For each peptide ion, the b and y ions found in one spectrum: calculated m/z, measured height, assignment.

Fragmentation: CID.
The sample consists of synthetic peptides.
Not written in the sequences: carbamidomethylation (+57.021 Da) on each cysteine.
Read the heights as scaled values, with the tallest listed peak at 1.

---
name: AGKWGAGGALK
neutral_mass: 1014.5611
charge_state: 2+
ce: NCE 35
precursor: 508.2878
peak_mz: [147.113, 257.161, 260.197, 388.255, 435.235, 443.240, 444.259, 445.277, 472.769, 500.262, 516.314, 571.299, 573.336, 628.320, 685.342, 756.379, 759.415, 869.463, 887.510]
rel_int: [0.01, 0.10, 0.02, 0.02, 0.01, 0.38, 0.44, 0.11, 0.19, 0.08, 0.06, 0.05, 0.69, 0.02, 0.01, 0.05, 1.00, 0.13, 0.04]
annotation: ["y1", "b3", "y2", "y4", "b10++", "b4", "y9++", "y5", "y10++", "b5", "y6", "b6", "y7", "b7", "b8", "b9", "y8", "b10", "y9"]

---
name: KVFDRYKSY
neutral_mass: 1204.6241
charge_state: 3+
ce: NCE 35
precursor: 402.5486
peak_mz: [182.081, 269.113, 358.690, 397.208, 469.266, 490.266, 512.782, 539.272]
rel_int: [0.02, 0.02, 0.05, 1.00, 0.03, 0.12, 0.06, 0.19]
annotation: ["y1", "y2", "y5++", "y3", "b7++", "b4", "b8++", "y8++"]

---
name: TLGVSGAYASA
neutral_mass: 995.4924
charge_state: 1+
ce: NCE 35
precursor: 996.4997
peak_mz: [458.261, 515.282, 539.246, 586.320, 626.278, 725.346, 749.383, 782.368, 820.420, 907.452]
rel_int: [0.02, 0.04, 0.07, 0.22, 0.28, 0.06, 0.54, 0.39, 1.00, 0.80]
annotation: ["b5", "b6", "y6", "b7", "y7", "y8", "b8", "y9", "b9", "b10"]

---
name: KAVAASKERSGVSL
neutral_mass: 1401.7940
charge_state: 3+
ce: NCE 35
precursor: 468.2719
peak_mz: [219.134, 299.208, 370.245, 393.229, 438.251, 441.282, 462.256, 481.767, 514.796, 517.285, 528.314, 543.307, 552.804, 592.841, 602.338, 618.357, 636.357, 637.857, 656.409, 747.400]
rel_int: [0.16, 0.01, 0.02, 0.02, 0.03, 0.06, 0.44, 0.02, 0.03, 0.05, 0.05, 0.04, 0.19, 0.29, 0.60, 0.10, 0.53, 1.00, 0.02, 0.12]
annotation: ["y2", "b3", "b4", "b8++", "y8++", "b5", "y5", "y9++", "b10++", "y10++", "b6", "b11++", "y11++", "b12++", "y12++", "y6", "b13++", "y13++", "b7", "y7"]

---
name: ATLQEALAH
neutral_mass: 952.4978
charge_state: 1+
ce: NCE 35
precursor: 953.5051
peak_mz: [340.198, 411.235, 414.235, 540.278, 543.277, 614.314, 668.336, 727.398, 781.420, 798.436, 882.468]
rel_int: [0.16, 0.19, 0.05, 0.16, 0.12, 0.36, 0.14, 0.66, 0.28, 1.00, 0.01]
annotation: ["y3", "y4", "b4", "y5", "b5", "b6", "y6", "b7", "y7", "b8", "y8"]

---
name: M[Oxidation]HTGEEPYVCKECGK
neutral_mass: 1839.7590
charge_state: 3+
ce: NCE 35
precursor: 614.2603
peak_mz: [193.578, 204.134, 222.089, 285.102, 286.610, 364.165, 386.149, 391.170, 399.658, 440.704, 443.171, 481.190, 493.208, 522.236, 530.724, 570.762, 572.213, 621.302, 635.284, 674.787, 699.805, 701.256, 728.316, 739.308, 778.840, 781.333, 798.309, 819.323, 847.369, 880.402, 961.372, 1043.465, 1060.440, 1140.518]
rel_int: [0.02, 0.03, 0.02, 0.37, 0.04, 0.10, 0.08, 0.08, 0.06, 0.09, 0.02, 0.04, 0.10, 0.02, 0.04, 0.70, 0.24, 0.05, 0.12, 0.03, 0.04, 0.23, 0.62, 0.07, 1.00, 0.32, 0.02, 0.03, 0.13, 0.17, 0.10, 0.03, 0.04, 0.06]
annotation: ["b3++", "y2", "b4++", "b2", "b5++", "y3", "b3", "y6++", "b7++", "y7++", "b4", "b8++", "y4", "y8++", "b9++", "y9++", "b5", "y5", "y10++", "b11++", "y11++", "b6", "y12++", "b12++", "y13++", "y6", "b7", "b13++", "y14++", "y7", "b8", "y8", "b9", "y9"]

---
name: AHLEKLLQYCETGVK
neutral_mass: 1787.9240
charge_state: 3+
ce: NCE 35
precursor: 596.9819
peak_mz: [209.103, 322.187, 403.250, 404.250, 428.697, 451.230, 467.279, 492.726, 533.293, 549.268, 579.325, 669.858, 692.409, 693.324, 734.379, 743.872, 772.382, 790.921, 805.493, 821.917, 856.387, 933.552, 984.445, 1097.530, 1210.614]
rel_int: [0.11, 0.05, 0.02, 0.04, 0.01, 0.02, 0.03, 0.02, 0.05, 0.03, 0.11, 0.05, 0.02, 0.09, 0.18, 0.01, 0.05, 1.00, 0.02, 0.03, 0.13, 0.01, 0.05, 0.03, 0.01]
annotation: ["b2", "b3", "b7++", "y4", "y7++", "b4", "b8++", "y8++", "y5", "y9++", "b5", "y11++", "b6", "y6", "y12++", "b12++", "b13++", "y13++", "b7", "b14++", "y7", "b8", "y8", "y9", "y10"]

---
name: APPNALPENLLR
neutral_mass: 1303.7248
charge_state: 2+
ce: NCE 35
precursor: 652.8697
peak_mz: [288.203, 380.193, 451.230, 515.330, 564.314, 568.825, 617.351, 644.373, 741.425, 790.409, 854.509, 925.547, 1039.589, 1130.620, 1136.642]
rel_int: [0.01, 0.05, 0.13, 0.02, 0.53, 0.56, 0.89, 0.29, 1.00, 0.01, 0.27, 0.08, 0.05, 0.02, 0.58]
annotation: ["y2", "b4", "b5", "y4", "b6", "y10++", "y11++", "y5", "y6", "b8", "y7", "y8", "y9", "b11", "y10"]

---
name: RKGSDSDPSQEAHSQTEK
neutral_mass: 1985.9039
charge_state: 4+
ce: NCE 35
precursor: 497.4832
peak_mz: [147.113, 249.452, 272.646, 276.155, 285.203, 310.814, 316.162, 342.225, 353.500, 365.180, 373.675, 377.203, 396.514, 400.698, 414.530, 422.201, 429.257, 452.872, 465.220, 465.717, 481.883, 505.262, 520.225, 529.747, 537.577, 544.284, 568.243, 571.259, 572.765, 592.294, 594.268, 614.273, 621.291, 629.787, 631.316, 678.805, 722.321, 729.353, 746.343, 800.390, 805.861, 856.385, 929.432, 930.428]
rel_int: [0.02, 0.02, 0.15, 0.01, 0.02, 0.01, 0.04, 0.03, 0.02, 0.35, 1.00, 0.02, 0.03, 0.32, 0.68, 0.04, 0.09, 0.04, 0.05, 0.15, 0.08, 0.02, 0.06, 0.14, 0.03, 0.10, 0.04, 0.04, 0.19, 0.13, 0.23, 0.03, 0.97, 0.10, 0.06, 0.12, 0.26, 0.15, 0.29, 0.04, 0.01, 0.01, 0.03, 0.01]
annotation: ["y1", "b7+++", "b5++", "y2", "b2", "b9+++", "b6++", "b3", "b10+++", "y6++", "b7++", "y3", "b11+++", "y7++", "y11+++", "b8++", "b4", "y12+++", "y8++", "b9++", "y13+++", "y4", "y14+++", "b10++", "b15+++", "b5", "y16+++", "b16+++", "y10++", "y5", "b11++", "b17+++", "y11++", "b12++", "b6", "y12++", "y13++", "y6", "b7", "y7", "b15++", "b16++", "y8", "b9"]

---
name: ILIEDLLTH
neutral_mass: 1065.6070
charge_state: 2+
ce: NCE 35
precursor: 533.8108
peak_mz: [227.175, 257.124, 340.259, 370.208, 420.727, 469.302, 477.269, 483.293, 584.329, 598.320, 697.413, 727.362, 810.497, 840.446, 911.545, 953.530]
rel_int: [0.28, 0.02, 0.05, 0.05, 0.19, 0.06, 0.06, 0.04, 0.03, 0.10, 0.04, 0.30, 0.03, 1.00, 0.01, 0.05]
annotation: ["b2", "y2", "b3", "y3", "y7++", "b4", "y8++", "y4", "b5", "y5", "b6", "y6", "b7", "y7", "b8", "y8"]